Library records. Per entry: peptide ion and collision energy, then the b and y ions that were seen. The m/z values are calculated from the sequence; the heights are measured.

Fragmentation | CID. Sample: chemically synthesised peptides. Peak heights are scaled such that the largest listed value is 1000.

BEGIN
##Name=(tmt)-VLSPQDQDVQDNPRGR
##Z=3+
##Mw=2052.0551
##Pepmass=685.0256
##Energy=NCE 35
232.140: 70 <y2>, 243.151: 50 <y4^2>, 300.172: 950 <y5^2>, 329.239: 140 <b1>, 357.686: 40 <y6^2>,
421.715: 20 <y7^2>, 442.323: 180 <b2>, 471.249: 1000 <y8^2>, 485.294: 50 <y4>, 528.763: 60 <y9^2>,
529.355: 410 <b3>, 592.792: 460 <y10^2>, 599.337: 200 <y5>, 626.407: 20 <b4>, 650.305: 70 <y11^2>,
714.364: 50 <y6>, 754.466: 180 <b5>, 762.861: 140 <y13^2>, 806.377: 80 <y14^2>, 842.423: 30 <y7>,
862.919: 290 <y15^2>, 869.493: 600 <b6>, 911.468: 120 <b14^2>, 939.979: 80 <b15^2>, 941.491: 70 <y8>,
997.552: 40 <b7>, 1056.518: 10 <y9>, 1112.578: 350 <b8>, 1184.577: 10 <y10>, 1211.647: 50 <b9>,
1299.604: 10 <y11>, 1454.732: 280 <b11>, 1568.775: 10 <b12>
END

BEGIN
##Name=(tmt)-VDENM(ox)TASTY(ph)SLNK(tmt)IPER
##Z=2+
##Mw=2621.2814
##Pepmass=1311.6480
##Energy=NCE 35
401.214: 680 <y3>, 444.266: 1000 <b2>, 514.298: 420 <y4>, 573.308: 310 <b3>, 687.351: 300 <b4>,
714.876: 30 <y9^2>, 765.400: 70 <y10^2>, 808.916: 30 <y11^2>, 834.386: 190 <b5>, 871.556: 520 <y5>,
894.958: 140 <y13^2>, 935.434: 290 <b6>, 968.476: 330 <y14^2>, 985.599: 660 <y6>, 1006.471: 840 <b7>,
1025.498: 260 <y15^2>, 1055.002: 340 <b14^2>, 1090.019: 510 <y16^2>, 1093.503: 330 <b8>, 1098.683: 440 <y7>,
1111.544: 290 <b15^2>, 1147.532: 480 <y17^2>, 1160.071: 160 <b16^2>, 1185.715: 690 <y8>, 1194.551: 220 <b9>,
1224.592: 680 <b17^2>, 1428.745: 200 <y9>, 1437.581: 170 <b10>, 1524.613: 40 <b11>, 1529.793: 320 <y10>,
1616.825: 590 <y11>, 1637.697: 130 <b12>, 1687.862: 320 <y12>, 1751.740: 80 <b13>, 1788.909: 210 <y13>,
1935.945: 80 <y14>
END

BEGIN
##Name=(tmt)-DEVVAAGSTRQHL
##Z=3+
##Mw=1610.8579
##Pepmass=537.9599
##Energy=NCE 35
269.161: 30 <y2>, 327.688: 10 <y5^2>, 345.197: 30 <b1>, 371.204: 40 <y6^2>, 399.714: 100 <y7^2>,
435.233: 130 <y8^2>, 470.752: 130 <y9^2>, 474.240: 60 <b2>, 520.286: 50 <y10^2>, 553.320: 40 <y4>,
573.308: 320 <b3>, 608.330: 80 <b10^2>, 634.341: 20 <y12^2>, 654.368: 80 <y5>, 672.377: 1000 <b4>,
741.400: 460 <y6>, 743.414: 270 <b5>, 798.422: 260 <y7>, 814.451: 60 <b6>, 869.459: 100 <y8>,
871.472: 30 <b7>, 940.496: 60 <y9>
END

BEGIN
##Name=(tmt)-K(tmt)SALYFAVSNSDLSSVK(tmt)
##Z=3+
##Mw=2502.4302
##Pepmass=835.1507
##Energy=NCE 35
373.252: 10 <b3^2>, 376.276: 400 <y1>, 429.794: 60 <b4^2>, 475.344: 180 <y2>, 511.326: 150 <b5^2>,
562.376: 340 <y3>, 583.317: 10 <y9^2>, 584.860: 310 <b6^2>, 587.428: 20 <b1>, 620.379: 830 <b7^2>,
632.851: 20 <y10^2>, 649.408: 640 <y4>, 669.913: 1000 <b8^2>, 674.460: 10 <b2>, 713.429: 580 <b9^2>,
741.904: 20 <y12^2>, 745.497: 30 <b3>, 762.492: 400 <y5>, 770.450: 330 <b10^2>, 813.966: 580 <b11^2>,
823.435: 150 <y13^2>, 858.581: 40 <b4>, 871.480: 740 <b12^2>, 877.519: 180 <y6>, 879.977: 20 <y14^2>,
928.022: 430 <b13^2>, 964.551: 190 <y7>, 971.538: 430 <b14^2>, 1015.054: 260 <b15^2>, 1021.645: 30 <b5>,
1064.588: 450 <b16^2>, 1078.594: 180 <y8>, 1165.626: 390 <y9>, 1168.713: 50 <b6>, 1239.750: 60 <b7>,
1264.695: 100 <y10>, 1335.732: 40 <y11>, 1338.819: 110 <b8>, 1425.851: 10 <b9>, 1482.800: 10 <y12>
END

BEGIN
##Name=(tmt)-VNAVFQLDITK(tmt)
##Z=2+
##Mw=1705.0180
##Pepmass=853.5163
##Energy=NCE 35
329.239: 190 <b1>, 376.276: 280 <y1>, 443.282: 360 <b2>, 477.323: 320 <y2>, 514.319: 530 <b3>,
590.407: 1000 <y3>, 613.387: 640 <b4>, 689.401: 30 <y10^2>, 705.434: 410 <y4>, 760.456: 340 <b5>,
818.518: 370 <y5>, 888.514: 390 <b6>, 946.577: 250 <y6>, 1001.598: 230 <b7>, 1093.646: 890 <y7>,
1116.625: 970 <b8>, 1192.714: 250 <y8>, 1229.709: 180 <b9>, 1263.751: 160 <y9>, 1330.757: 120 <b10>,
1377.794: 350 <y10>
END

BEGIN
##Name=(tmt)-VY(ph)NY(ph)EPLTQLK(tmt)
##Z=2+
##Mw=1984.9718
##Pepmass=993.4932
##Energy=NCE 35
329.239: 170 <b1>, 376.276: 490 <y1>, 416.279: 10 <y5^2>, 464.805: 20 <y6^2>, 489.360: 360 <y2>,
529.326: 160 <y7^2>, 572.268: 210 <b2>, 617.418: 250 <y3>, 686.311: 140 <b3>, 718.466: 540 <y4>,
829.378: 170 <y10^2>, 831.550: 110 <y5>, 928.603: 910 <y6>, 929.341: 1000 <b4>, 1057.646: 160 <y7>,
1058.383: 890 <b5>, 1155.436: 30 <b6>, 1268.520: 310 <b7>, 1300.675: 70 <y8>, 1369.568: 20 <b8>,
1414.718: 150 <y9>, 1497.627: 100 <b9>, 1610.711: 230 <b10>, 1657.748: 150 <y10>
END

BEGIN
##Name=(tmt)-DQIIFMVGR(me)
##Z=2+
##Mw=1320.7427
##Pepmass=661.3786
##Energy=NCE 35
189.135: 40 <y1>, 246.156: 40 <y2>, 345.197: 500 <b1>, 473.256: 370 <b2>, 476.265: 100 <y4>,
489.284: 30 <y8^2>, 586.340: 530 <b3>, 623.333: 360 <y5>, 699.424: 590 <b4>, 736.417: 420 <y6>,
846.492: 560 <b5>, 849.502: 260 <y7>, 977.533: 1000 <b6>, 1076.601: 280 <b7>, 1133.623: 330 <b8>
END

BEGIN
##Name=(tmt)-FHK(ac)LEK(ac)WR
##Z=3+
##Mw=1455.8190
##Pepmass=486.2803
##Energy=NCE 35
175.119: 40 <y1>, 257.652: 50 <b2^2>, 266.156: 80 <y3^2>, 342.705: 980 <b3^2>, 361.198: 170 <y2>,
377.239: 140 <b1>, 387.219: 60 <y5^2>, 399.247: 320 <b4^2>, 463.768: 320 <b5^2>, 472.272: 600 <y6^2>,
514.298: 590 <b2>, 531.304: 1000 <y3>, 540.801: 20 <y7^2>, 548.821: 200 <b6^2>, 641.861: 20 <b7^2>,
660.346: 940 <y4>, 684.403: 130 <b3>, 773.430: 560 <y5>, 797.487: 30 <b4>, 926.530: 10 <b5>,
943.536: 100 <y6>
END

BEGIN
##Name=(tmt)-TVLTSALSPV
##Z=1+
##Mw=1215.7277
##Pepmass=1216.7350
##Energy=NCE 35
430.286: 20 <b2>, 543.370: 40 <b3>, 644.418: 50 <b4>, 731.450: 70 <b5>, 802.487: 210 <b6>,
915.571: 480 <b7>, 1002.603: 1000 <b8>
END

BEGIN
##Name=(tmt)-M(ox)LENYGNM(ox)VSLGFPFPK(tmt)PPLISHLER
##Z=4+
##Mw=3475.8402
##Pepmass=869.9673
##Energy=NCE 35
377.206: 20 <b1>, 473.628: 10 <y10^3>, 490.290: 20 <b2>, 505.978: 30 <y11^3>, 531.309: 60 <y9^2>,
554.305: 10 <y4>, 587.352: 160 <y13^3>, 619.332: 50 <b3>, 636.375: 110 <y14^3>, 641.337: 30 <y5>,
655.382: 40 <y15^3>, 693.077: 40 <y16^3>, 709.938: 10 <y10^2>, 722.088: 40 <y17^3>, 733.375: 90 <b4>,
754.421: 60 <y6>, 755.110: 50 <y18^3>, 758.464: 390 <y11^2>, 804.122: 40 <y19^3>, 831.998: 60 <y12^2>,
842.136: 70 <y20^3>, 861.144: 10 <y21^3>, 880.525: 1000 <y13^2>, 896.439: 80 <b5>, 915.498: 20 <y22^3>,
953.460: 150 <b6>, 964.557: 20 <y8>, 982.570: 790 <y15^2>, 996.527: 20 <y24^3>, 1034.221: 20 <y25^3>,
1039.112: 180 <y16^2>, 1058.569: 20 <b24^3>, 1061.610: 90 <y9>, 1067.503: 70 <b7>, 1082.628: 600 <y17^2>,
1101.583: 40 <b25^3>, 1132.162: 190 <y18^2>, 1205.680: 30 <y19^2>, 1208.626: 50 <b17^2>, 1214.538: 40 <b8>,
1291.212: 10 <y21^2>, 1313.607: 40 <b9>, 1400.639: 20 <b10>, 1515.921: 10 <y11>, 1570.744: 10 <b12>,
1717.813: 20 <b13>
END

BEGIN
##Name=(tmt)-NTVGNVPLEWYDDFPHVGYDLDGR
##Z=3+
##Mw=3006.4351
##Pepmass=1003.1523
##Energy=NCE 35
344.213: 25 <b1>, 347.167: 25 <y3>, 398.185: 25 <y7^2>, 445.261: 50 <b2>, 447.719: 12 <y8^2>,
460.251: 150 <y4>, 516.249: 175 <y9^2>, 544.329: 162 <b3>, 564.775: 200 <y10^2>, 575.278: 75 <y5>,
601.351: 62 <b4>, 638.309: 188 <y11^2>, 695.823: 200 <y12^2>, 715.394: 337 <b5>, 738.342: 112 <y6>,
753.336: 62 <y13^2>, 795.363: 875 <y7>, 814.462: 1000 <b6>, 834.868: 75 <y14^2>, 894.432: 413 <y8>,
911.515: 38 <b7>, 927.908: 137 <y15^2>, 1024.599: 137 <b8>, 1031.490: 188 <y9>, 1048.971: 88 <y17^2>,
1057.513: 538 <b16^2>, 1097.497: 213 <y18^2>, 1107.047: 450 <b17^2>, 1128.543: 737 <y10>, 1135.558: 125 <b18^2>,
1147.032: 38 <y19^2>, 1153.641: 425 <b9>, 1204.053: 38 <y20^2>, 1217.089: 62 <b19^2>, 1232.564: 75 <y21^2>,
1274.603: 363 <b20^2>, 1275.612: 250 <y11>, 1282.098: 25 <y22^2>, 1331.145: 50 <b21^2>, 1332.622: 75 <y23^2>,
1339.721: 100 <b10>, 1388.658: 700 <b22^2>, 1390.639: 137 <y12>, 1417.169: 150 <b23^2>, 1502.784: 50 <b11>,
1505.666: 112 <y13>, 1617.811: 125 <b12>, 1668.729: 75 <y14>, 1732.838: 213 <b13>, 1854.808: 25 <y15>,
1879.906: 150 <b14>
END